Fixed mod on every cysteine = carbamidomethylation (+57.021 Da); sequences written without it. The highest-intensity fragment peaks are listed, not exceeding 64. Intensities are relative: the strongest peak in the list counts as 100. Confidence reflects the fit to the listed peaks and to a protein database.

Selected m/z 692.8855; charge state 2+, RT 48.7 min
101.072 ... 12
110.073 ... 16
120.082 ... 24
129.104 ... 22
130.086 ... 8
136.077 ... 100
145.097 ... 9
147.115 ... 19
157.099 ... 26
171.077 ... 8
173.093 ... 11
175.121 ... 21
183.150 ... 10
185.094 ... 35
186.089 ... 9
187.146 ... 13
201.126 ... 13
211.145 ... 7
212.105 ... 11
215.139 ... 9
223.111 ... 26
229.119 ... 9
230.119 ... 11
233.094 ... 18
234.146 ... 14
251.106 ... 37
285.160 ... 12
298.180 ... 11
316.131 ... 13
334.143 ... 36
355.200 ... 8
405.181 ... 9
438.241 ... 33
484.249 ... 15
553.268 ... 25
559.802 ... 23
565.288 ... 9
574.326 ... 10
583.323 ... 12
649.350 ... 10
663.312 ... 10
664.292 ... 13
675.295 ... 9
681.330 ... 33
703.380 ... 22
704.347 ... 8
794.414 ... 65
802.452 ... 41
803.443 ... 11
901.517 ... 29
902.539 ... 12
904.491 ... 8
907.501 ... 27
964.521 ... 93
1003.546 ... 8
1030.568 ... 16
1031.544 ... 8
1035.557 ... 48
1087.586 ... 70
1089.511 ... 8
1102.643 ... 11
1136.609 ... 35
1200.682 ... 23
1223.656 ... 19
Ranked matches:
1. SPLGEVVEQGITR (prob. 0.99)
Modifications: none
Error: +14.9 ppm
Intensity explained: 26%
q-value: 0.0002
Source protein: Small ribosomal subunit protein mS29 (DAP3, P51398)
Position in protein: 220-232
Species: Homo sapiens
Precursor neutral mass: 1383.756 Da
Order not fixed by the main ion series: S1-P2, Q9-T12
Fragment assignments: 101.072 immonium Q; 157.099 a2; 175.121 y1; 185.094 b2; 298.180 b3; 355.200 b4; 484.249 b5; 574.326 y5; 583.323 b6; 703.380 y6; 802.452 y7; 901.517 y8; 1030.568 y9; 1087.586 y10; 1200.682 y11

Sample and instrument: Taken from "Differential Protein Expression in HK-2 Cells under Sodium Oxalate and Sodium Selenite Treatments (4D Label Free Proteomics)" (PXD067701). The sample was obtained from Homo sapiens. Experimental condition: strain: HK-2; material: cells. The protease used was trypsin. Note that the data were acquired on Q Exactive with HCD fragmentation.